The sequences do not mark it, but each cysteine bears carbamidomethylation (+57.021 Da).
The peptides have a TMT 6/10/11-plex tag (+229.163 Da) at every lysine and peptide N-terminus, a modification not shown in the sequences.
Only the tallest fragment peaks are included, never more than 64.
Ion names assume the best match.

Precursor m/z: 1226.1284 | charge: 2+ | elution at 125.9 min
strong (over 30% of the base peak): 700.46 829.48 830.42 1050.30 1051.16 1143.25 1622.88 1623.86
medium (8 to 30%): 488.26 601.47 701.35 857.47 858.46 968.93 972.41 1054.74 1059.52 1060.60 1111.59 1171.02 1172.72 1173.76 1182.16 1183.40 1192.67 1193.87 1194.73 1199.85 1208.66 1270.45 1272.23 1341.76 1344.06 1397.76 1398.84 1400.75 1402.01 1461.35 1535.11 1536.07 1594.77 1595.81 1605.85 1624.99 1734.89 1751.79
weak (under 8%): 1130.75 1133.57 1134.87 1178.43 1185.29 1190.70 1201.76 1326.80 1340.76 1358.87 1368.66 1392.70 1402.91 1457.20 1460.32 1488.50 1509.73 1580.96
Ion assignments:
b2: 488.26
b3: 601.47
b4: 700.46
b4 iso1: 701.35
b5: 829.48
b5 iso1: 830.42
y5: 857.47
y5 iso1: 858.46
y6: 972.41
b7: 1054.74
y7: 1059.52
y7 iso1: 1060.60
b8: 1111.59
y8: 1172.72
y8 iso1: 1173.76
b9-18: 1190.70
b9: 1208.66
y10: 1340.76
b11: 1392.70
y11: 1397.76
y11 iso1: 1398.84
b13: 1594.77
b13 iso1: 1595.81
y13-17: 1605.85
y13: 1622.88
y13 iso1: 1623.86
y14-17: 1734.89
y14: 1751.79
Ranked matches:
1) EELVEPQGPAISDFSCSK (0.99)
Modifications: only the fixed ones
Molecular formula: C101[13C]8H173N23[15N]2O36S
Calculated mass: 2450.2405 Da
Mass error: +0.7 ppm
Intensity explained: 51%
Backbone bonds with an ion: 11 of 17
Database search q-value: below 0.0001
From protein: Very large A-kinase anchor protein (CRYBG3, Q68DQ2)
Observed mass: 2450.242 Da

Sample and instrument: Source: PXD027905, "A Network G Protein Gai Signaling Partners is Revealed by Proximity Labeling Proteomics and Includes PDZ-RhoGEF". Organism: Homo sapiens. Protease: trypsin. Instrument and fragmentation method: Orbitrap Fusion, CID. Low-resolution MS/MS; allow 0.5 m/z on fragment masses.